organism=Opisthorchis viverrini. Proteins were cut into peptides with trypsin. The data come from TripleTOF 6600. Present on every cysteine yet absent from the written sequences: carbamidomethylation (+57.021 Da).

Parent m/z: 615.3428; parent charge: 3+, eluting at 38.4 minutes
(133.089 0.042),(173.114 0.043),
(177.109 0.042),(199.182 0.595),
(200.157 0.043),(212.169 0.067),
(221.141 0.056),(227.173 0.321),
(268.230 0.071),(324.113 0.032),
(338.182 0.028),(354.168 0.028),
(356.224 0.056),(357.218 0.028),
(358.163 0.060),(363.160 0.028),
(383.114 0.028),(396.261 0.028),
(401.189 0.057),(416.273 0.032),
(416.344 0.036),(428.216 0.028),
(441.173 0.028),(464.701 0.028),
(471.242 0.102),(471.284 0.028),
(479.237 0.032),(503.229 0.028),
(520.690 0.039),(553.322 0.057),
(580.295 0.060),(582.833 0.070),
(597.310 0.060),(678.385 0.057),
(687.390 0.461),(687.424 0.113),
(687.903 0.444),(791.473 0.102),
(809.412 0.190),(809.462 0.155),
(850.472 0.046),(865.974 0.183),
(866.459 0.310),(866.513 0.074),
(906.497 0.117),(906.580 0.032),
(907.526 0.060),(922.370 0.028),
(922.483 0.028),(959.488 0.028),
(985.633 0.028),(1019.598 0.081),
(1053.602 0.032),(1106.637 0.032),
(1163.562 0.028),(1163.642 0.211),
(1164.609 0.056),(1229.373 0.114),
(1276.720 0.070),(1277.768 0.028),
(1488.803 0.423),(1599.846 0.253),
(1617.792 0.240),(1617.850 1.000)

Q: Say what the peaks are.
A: 1617.850 [y14], 199.182 [a2], 687.390 [y12++], 1488.803 [y13], 227.173 [b2], 1599.846 [y14-H2O], 1163.642 [y10], 809.412 [y14++], 865.974 [y15++], 906.497 [y7], 471.242 [b4], 791.473 [y6], 1019.598 [y8], 1276.720 [y11], 678.385 [y5], 356.224 [b3], 1106.637 [y9]

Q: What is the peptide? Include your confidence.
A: {"LLEDPLGSLDLFDKLR": "99%"}

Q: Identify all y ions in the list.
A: y5, y6, y7, y8, y9, y10, y11, y12, y13, y14 and y15.